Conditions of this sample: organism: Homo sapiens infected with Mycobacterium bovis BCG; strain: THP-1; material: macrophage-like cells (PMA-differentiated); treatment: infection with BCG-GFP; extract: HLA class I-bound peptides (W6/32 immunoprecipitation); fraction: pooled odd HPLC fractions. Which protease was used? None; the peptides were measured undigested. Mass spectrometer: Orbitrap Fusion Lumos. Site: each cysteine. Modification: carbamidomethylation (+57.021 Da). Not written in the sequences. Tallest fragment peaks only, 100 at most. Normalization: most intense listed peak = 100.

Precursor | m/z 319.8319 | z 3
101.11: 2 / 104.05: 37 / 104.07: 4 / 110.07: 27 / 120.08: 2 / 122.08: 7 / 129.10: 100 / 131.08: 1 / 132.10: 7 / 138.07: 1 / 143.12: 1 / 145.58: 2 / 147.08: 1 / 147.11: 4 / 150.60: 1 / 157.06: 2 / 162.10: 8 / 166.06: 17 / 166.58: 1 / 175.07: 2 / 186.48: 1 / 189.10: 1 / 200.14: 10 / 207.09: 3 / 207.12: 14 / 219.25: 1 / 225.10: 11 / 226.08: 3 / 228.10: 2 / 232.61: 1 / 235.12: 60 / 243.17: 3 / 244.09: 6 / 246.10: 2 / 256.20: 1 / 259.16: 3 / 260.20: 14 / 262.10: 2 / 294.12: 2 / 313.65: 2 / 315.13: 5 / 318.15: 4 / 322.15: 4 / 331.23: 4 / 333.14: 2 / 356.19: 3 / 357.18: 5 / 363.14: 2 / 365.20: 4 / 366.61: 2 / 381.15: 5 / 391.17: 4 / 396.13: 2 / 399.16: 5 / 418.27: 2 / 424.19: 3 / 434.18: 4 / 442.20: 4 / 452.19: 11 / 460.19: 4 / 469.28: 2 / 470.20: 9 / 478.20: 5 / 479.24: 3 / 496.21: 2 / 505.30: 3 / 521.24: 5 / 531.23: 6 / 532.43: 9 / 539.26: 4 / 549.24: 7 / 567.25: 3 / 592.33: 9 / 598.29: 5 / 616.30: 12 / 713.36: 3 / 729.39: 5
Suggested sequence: MPHSSSAKL (confidence 99%)
Theoretical neutral mass: 956.4750 Da | Precursor error: -1.1 ppm | Share of listed intensity explained: 27% | Bonds covered: 7 of 8 | Order not shown by the fragments: M1-P2
Ion assignments: 101.11 immonium K; 104.05 immonium M; 110.07 immonium H; 132.10 y1; 243.17 y2-NH3; 244.09 internal SSS-H2O; 260.20 y2; 262.10 internal SSS; 322.15 internal PHS; 331.23 y3; 356.19 y7-H2O^2; 365.20 y7^2; 399.16 internal HSSS; 418.27 y4; 479.24 precursor^2; 496.21 internal PHSSS; 505.30 y5; 567.25 internal PHSSSA; 592.33 y6; 729.39 y7